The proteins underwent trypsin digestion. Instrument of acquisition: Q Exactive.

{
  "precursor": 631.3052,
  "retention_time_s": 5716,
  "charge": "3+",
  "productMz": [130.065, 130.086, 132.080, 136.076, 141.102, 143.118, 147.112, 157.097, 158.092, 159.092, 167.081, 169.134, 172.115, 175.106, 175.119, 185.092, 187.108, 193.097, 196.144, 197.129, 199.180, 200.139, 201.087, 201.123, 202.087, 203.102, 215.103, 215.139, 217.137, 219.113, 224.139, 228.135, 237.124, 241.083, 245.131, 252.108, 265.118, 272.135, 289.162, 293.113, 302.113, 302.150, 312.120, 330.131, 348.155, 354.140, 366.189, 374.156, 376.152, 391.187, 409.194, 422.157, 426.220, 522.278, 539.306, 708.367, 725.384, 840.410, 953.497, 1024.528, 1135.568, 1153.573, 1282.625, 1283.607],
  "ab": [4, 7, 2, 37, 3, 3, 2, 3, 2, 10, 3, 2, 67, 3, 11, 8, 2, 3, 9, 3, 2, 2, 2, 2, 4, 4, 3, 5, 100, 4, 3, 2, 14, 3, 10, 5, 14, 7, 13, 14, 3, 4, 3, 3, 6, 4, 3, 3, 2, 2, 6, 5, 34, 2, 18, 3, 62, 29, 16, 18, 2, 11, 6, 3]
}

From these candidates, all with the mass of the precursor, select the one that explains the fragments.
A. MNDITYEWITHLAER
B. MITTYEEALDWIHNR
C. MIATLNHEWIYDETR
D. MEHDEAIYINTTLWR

It's B: MITTYEEALDWIHNR.

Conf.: 99%
Annotation: 217.137: a2, 725.384: y5, 136.076: imm. Y, 426.220: y3, 840.410: y6, 539.306: y4, 1024.528: y8, 953.497: y7, 293.113: int YE, 237.124: int TY-28, 265.118: int TY, 289.162: y2, 175.119: y1, 1153.573: y9, 245.131: b2, 159.092: imm. W, 185.092: int TT-18, 272.135: y2-17, 409.194: y3-17, 1282.625: y10, 215.139: int IT, 422.157: int YEE, 252.108: int HN, 203.102: int TT, 197.129: int IT-18, 330.131: int EEA, 175.106: int TT-28, 312.120: int EEA-18, 302.113: int DW, 522.278: y4-17, 1135.568: y9-18, 158.092: y1-17, 201.087: int EA